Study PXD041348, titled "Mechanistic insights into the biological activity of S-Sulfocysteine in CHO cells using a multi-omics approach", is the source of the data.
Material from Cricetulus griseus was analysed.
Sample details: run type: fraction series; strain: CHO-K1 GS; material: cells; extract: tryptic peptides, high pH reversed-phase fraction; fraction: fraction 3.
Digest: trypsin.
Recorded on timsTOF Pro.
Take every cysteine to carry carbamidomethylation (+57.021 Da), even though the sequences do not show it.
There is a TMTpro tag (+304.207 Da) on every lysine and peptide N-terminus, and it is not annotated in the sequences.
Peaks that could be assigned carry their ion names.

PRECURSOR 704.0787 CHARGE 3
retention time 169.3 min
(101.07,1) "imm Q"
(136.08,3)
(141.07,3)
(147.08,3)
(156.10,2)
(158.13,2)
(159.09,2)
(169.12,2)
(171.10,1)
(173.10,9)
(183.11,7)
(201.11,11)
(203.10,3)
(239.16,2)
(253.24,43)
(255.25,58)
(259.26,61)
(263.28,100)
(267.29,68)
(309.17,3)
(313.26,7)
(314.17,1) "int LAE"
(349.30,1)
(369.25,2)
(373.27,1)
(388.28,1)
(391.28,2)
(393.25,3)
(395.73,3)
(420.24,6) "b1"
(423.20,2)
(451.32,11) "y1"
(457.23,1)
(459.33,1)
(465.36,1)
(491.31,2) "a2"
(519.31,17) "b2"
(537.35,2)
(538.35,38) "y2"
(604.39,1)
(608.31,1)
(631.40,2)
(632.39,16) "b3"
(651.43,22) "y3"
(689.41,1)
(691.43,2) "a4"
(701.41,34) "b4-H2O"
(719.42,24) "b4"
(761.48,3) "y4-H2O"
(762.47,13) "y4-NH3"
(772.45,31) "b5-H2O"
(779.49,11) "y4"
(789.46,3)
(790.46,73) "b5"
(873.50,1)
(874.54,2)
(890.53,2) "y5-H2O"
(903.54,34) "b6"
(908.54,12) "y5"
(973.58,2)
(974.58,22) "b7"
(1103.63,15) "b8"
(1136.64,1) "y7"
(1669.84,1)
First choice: DVLSALAEVEQLSK
ID confidence: confident
Chemical formula: C81[13C]14H162N18[15N]4O30
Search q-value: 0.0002
Observed mass: 2109.214 Da